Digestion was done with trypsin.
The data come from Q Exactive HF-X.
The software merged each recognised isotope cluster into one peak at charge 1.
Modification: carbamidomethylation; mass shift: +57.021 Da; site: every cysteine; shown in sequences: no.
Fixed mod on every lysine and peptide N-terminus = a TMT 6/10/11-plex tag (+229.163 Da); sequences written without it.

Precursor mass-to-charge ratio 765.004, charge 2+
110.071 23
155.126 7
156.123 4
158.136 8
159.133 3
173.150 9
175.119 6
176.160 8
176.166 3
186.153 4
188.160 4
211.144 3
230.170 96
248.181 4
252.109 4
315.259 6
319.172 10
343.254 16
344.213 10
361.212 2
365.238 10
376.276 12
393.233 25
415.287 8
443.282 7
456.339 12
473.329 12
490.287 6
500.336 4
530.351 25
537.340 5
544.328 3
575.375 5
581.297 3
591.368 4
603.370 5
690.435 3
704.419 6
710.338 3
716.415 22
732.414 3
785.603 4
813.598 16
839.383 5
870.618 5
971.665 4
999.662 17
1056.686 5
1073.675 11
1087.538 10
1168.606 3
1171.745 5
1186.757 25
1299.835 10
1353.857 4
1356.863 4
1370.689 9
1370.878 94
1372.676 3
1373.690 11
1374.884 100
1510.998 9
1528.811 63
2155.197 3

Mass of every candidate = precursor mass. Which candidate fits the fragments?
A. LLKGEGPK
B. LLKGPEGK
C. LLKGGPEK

Which one? A, LLKGEGPK. The counts of b and y ions that match are 14 for A, 9 for B and 9 for C.

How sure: 99%
Annotated peaks: 376.28: y1, 473.33: y2, 530.35: y3, 716.42: y5, 1073.68: y6, 537.34: y6²⁺, 1186.76: y7, 343.25: b1, 456.34: b2, 813.60: b3, 870.62: b4, 999.66: b5, 500.34: b5²⁺, 1056.69: b6, 315.26: a1, 785.60: a3, 971.67: a5, 544.33: internal-KGE, 230.17: tag ion